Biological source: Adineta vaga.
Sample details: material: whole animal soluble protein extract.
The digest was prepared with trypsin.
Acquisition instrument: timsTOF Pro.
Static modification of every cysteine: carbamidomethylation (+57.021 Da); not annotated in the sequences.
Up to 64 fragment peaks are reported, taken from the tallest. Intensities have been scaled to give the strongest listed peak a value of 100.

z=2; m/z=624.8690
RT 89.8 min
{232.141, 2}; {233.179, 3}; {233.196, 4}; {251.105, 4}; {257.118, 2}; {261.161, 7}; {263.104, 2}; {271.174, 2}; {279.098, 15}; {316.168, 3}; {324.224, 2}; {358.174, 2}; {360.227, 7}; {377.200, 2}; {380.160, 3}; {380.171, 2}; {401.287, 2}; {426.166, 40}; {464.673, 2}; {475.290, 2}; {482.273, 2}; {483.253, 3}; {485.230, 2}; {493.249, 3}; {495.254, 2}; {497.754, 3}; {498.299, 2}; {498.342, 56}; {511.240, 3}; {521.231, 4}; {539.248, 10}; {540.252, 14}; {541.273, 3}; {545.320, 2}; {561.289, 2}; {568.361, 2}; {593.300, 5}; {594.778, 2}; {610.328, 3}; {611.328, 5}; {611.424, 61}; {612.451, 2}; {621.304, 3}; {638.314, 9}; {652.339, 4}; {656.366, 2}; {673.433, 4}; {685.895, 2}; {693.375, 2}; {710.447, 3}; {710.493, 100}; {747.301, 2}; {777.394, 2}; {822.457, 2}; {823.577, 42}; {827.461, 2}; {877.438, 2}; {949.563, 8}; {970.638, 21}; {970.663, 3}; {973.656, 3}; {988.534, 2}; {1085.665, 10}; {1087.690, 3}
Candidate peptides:
- YDFLVIPIIR - firm
Molecular formula: C62H97N13O14
Monoisotopic mass: 1247.7278 Da
Order taken from the database: I8-R10
Ion assignments:
{232.141, 2} [none]; {233.179, 3} [none]; {233.196, 4} [none]; {251.105, 4} [a2]; {257.118, 2} [none]; {261.161, 7} [internal FL]; {263.104, 2} [internal DF]; {271.174, 2} [y2-NH3]; {279.098, 15} [b2]; {316.168, 3} [none]; {324.224, 2} [none]; {358.174, 2} [none]; {360.227, 7} [internal FLV]; {377.200, 2} [none]; {380.160, 3} [none]; {380.171, 2} [none]; {401.287, 2} [y3]; {426.166, 40} [b3]; {464.673, 2} [none]; {475.290, 2} [none]; {482.273, 2} [none]; {483.253, 3} [none]; {485.230, 2} [none]; {493.249, 3} [none]; {495.254, 2} [none]; {497.754, 3} [none]; {498.299, 2} [none]; {498.342, 56} [y4]; {511.240, 3} [none]; {521.231, 4} [none]; {539.248, 10} [b4]; {540.252, 14} [none]; {541.273, 3} [none]; {545.320, 2} [none]; {561.289, 2} [none]; {568.361, 2} [none]; {593.300, 5} [none]; {594.778, 2} [none]; {610.328, 3} [a5]; {611.328, 5} [none]; {611.424, 61} [y5]; {612.451, 2} [none]; {621.304, 3} [none]; {638.314, 9} [b5]; {652.339, 4} [none]; {656.366, 2} [none]; {673.433, 4} [none]; {685.895, 2} [none]; {693.375, 2} [none]; {710.447, 3} [none]; {710.493, 100} [y6]; {747.301, 2} [none]; {777.394, 2} [none]; {822.457, 2} [none]; {823.577, 42} [y7]; {827.461, 2} [none]; {877.438, 2} [none]; {949.563, 8} [none]; {970.638, 21} [y8]; {970.663, 3} [none]; {973.656, 3} [none]; {988.534, 2} [none]; {1085.665, 10} [y9]; {1087.690, 3} [none]